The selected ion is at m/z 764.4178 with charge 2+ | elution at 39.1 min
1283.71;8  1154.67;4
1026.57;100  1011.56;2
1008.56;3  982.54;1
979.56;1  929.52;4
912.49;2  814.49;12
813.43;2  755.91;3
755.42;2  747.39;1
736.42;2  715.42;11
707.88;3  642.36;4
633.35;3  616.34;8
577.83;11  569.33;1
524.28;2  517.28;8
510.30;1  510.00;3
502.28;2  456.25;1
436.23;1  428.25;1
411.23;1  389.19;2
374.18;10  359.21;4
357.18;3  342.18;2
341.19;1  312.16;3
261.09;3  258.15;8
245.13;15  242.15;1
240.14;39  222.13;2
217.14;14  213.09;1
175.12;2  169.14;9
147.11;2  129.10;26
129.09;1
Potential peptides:
1) LMEKPDVVVGTPSR | 99%
PTMs: none; Mass error: +5.5 ppm; Explained intensity: 84%; Bonds covered: 11 of 13; Source protein: Probable ATP-dependent RNA helicase DDX56 (DDX56, Q9NY93); Residues: 131-144; Organism: Homo sapiens; Order not fixed by the main ion series: G10-T11, P12-S13
Peak labels:
175.12,y1
213.09,internal PD
217.14,a2
240.14,internal EK-H2O
245.13,b2
258.15,internal EK
261.09,internal ME
312.16,internal PDV
342.18,y3-NH3
359.21,y3
374.18,b3
389.19,internal MEK
411.23,internal PDVV
456.25,y9-H2O(2+)
502.28,b4
510.30,internal PDVVV
517.28,y5
569.33,y11-NH3(2+)
577.83,y11(2+)
616.34,y6
633.35,y12-H2O(2+)
642.36,y12(2+)
707.88,y13(2+)
715.42,y7
755.42,precursor-H2O(2+)
755.91,precursor-NH3(2+)
813.43,b7
814.49,y8
912.49,b8
929.52,y9
1008.56,y10-H2O
1011.56,b9
1026.57,y10
1154.67,y11
1283.71,y12

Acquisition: Sample source (organism): Homo sapiens. Fragmentation by HCD.